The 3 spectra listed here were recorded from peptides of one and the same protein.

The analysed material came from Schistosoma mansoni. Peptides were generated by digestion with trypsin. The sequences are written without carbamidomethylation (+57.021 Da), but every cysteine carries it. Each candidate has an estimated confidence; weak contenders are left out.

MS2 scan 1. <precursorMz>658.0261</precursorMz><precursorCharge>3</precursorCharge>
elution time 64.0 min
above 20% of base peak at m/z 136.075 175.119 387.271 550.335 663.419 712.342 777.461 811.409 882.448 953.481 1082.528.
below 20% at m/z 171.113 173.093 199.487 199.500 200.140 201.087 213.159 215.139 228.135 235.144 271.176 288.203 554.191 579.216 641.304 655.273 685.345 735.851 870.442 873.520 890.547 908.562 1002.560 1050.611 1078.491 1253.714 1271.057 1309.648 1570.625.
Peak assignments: 175.119: y1 +R; 288.203: y2 +I; 387.271: y3 +V; 550.335: y4 +Y; 663.419: y5 +I; 777.461: y6 +N; 890.547: y7 +L; 641.304: b6; 712.342: b7 +A; 811.409: b8 +V; 882.448: b9 +A; 953.481: b10 +A; 1082.528: b11 +E; 1309.648: b13 +LN; 271.176: y2-NH3; 873.520: y7-NH3; 1002.560: y8-NH3; 171.113: internal AV; 173.093: internal AE-CO; 200.140: internal LN-CO; 201.087: internal AE; 213.159: internal VI; 228.135: internal LN; 136.075: imm Y
Candidate: [Gln->pyro-Glu]-QTPPPHAVAAELNIYVIR 99%

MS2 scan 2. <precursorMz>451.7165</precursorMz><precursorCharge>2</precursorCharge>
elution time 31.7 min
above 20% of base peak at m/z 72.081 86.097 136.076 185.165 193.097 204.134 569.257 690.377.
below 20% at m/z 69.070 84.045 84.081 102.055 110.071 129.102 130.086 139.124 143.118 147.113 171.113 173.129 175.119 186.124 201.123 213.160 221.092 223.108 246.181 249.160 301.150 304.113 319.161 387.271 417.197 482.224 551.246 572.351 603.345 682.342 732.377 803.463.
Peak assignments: 147.113: y1 +K; 204.134: y2 +G; 319.161: y3 +D; 482.224: y4 +Y; 569.257: y5 +S; 682.342: y6 +I; 221.092: b2 +GY; 129.102: y1-H2O; 130.086: y1-NH3; 186.124: y2-H2O; 301.150: y3-H2O; 551.246: y5-H2O; 193.097: a2; 173.129: internal IS-CO; 201.123: internal IS; 84.081: imm K-NH3; 86.097: imm L/I; 136.076: imm Y
Candidate: GYISYDGK 99%
Looks chimeric with: VISSEIVR, charge 2, m/z 451.77; its peaks: 175.119: y1; 213.160: b2; 387.271: y3; 603.345: y5; 690.377: y6; 803.463: y7

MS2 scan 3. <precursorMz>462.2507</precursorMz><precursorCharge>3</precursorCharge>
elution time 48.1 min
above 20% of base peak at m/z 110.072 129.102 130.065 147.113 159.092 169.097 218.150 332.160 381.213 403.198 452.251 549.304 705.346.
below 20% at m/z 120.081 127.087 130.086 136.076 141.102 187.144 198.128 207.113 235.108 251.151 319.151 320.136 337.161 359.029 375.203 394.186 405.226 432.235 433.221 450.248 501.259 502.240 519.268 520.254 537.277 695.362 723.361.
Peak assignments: 147.113: y1 +K; 218.150: y2 +A; 381.213: y3 +Y; 452.251: y4 +A; 549.304: y5 +P; 337.161: b3 +QAH; 450.248: b4 +L; 537.277: b5 +S; 723.361: b6 +W; 129.102: y1-H2O; 130.086: y1-NH3; 319.151: b3-H2O; 320.136: b3-NH3; 432.235: b4-H2O; 433.221: b4-NH3; 519.268: b5-H2O; 520.254: b5-NH3; 705.346: b6-H2O; 695.362: a6; 141.102: internal PA-CO; 169.097: internal PA; 207.113: internal AY-CO; 235.108: internal AY; 251.151: internal HL; 332.160: internal PAY; 403.198: internal PAYA; 110.072: imm H; 136.076: imm Y; 159.092: imm W
Candidate: QAHLSWLPAYAK 99%

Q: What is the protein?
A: DUF3421 domain-containing protein (G4V6M3).

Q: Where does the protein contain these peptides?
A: QAHLSWLPAYAK (9-20), QTPPPHAVAAELNIYVIR (21-38), GYISYDGK (57-64).

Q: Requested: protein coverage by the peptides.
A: covered=38; length=156 residues; coverage=24%